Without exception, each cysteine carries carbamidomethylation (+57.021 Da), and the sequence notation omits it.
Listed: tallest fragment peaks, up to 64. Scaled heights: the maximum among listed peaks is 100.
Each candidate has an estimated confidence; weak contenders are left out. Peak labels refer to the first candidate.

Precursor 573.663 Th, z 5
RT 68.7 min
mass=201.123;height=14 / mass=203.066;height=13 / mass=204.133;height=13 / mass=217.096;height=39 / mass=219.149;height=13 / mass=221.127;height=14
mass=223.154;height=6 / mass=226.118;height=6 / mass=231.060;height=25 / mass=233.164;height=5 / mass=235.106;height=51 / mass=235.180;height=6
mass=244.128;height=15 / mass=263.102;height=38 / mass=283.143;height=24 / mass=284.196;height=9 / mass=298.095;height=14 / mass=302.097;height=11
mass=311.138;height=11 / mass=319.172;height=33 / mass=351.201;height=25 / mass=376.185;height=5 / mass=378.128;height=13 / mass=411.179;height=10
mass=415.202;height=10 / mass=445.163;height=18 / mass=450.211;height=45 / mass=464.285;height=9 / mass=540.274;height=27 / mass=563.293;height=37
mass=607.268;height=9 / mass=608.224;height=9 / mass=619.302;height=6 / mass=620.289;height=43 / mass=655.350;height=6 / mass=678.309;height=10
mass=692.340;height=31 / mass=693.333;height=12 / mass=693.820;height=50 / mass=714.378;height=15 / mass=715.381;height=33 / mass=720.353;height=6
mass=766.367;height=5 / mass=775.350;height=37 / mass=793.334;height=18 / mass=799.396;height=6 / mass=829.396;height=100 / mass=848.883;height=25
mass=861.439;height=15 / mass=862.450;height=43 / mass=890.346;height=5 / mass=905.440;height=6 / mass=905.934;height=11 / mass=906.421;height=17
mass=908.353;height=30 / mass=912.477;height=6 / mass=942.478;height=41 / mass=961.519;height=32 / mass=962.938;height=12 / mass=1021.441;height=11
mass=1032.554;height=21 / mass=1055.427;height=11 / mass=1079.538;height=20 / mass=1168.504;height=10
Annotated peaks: 319.172 -> y3 +SGR; 450.211 -> y4 +M; 563.293 -> y5 +L; 692.340 -> y6 +E; 829.396 -> y7 +H; 415.202 -> y7(2+); 942.478 -> y8 +I; 1079.538 -> y9 +H; 540.274 -> y9(2+); 620.289 -> y10(2+) +C; 693.820 -> y11(2+) +F; 775.350 -> y12(2+) +Y; 848.883 -> y13(2+) +F; 905.440 -> y14(2+) +I; 962.938 -> y15(2+) +D; 263.102 -> b2 +FD; 378.128 -> b3 +D; 1055.427 -> b9; 1168.504 -> b10 +I; 217.096 -> y4-NH3(2+); 235.106 -> a2; 203.066 -> int DD-CO; 231.060 -> int DD; 244.128 -> int DK; 283.143 -> int FY-CO; 298.095 -> int CH; 302.097 -> int DDA; 311.138 -> int FY; 376.185 -> int DIF; 411.179 -> int CHI; 445.163 -> int FCH; 608.224 -> int YFCH; 905.934 -> y14(2+) M+1
Best candidate: FDDATFDKDIFYFCHIHELMSGR - 0.99
Calculated monoisotopic mass: 2863.2734 Da
Bonds covered: 15 of 22
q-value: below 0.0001
Protein match: Iron starvation induced protein (ISIP3, B7G4H8)
Position in protein: 168-190
Residues whose order the peaks leave open: F1-D2, A4-K8, S21-R23

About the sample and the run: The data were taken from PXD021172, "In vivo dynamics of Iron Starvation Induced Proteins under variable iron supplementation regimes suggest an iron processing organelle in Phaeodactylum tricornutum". Taxonomy: Phaeodactylum tricornutum. Recorded for this sample: material: cells. Cleaved with trypsin. The instrument in this experiment was Q Exactive Plus.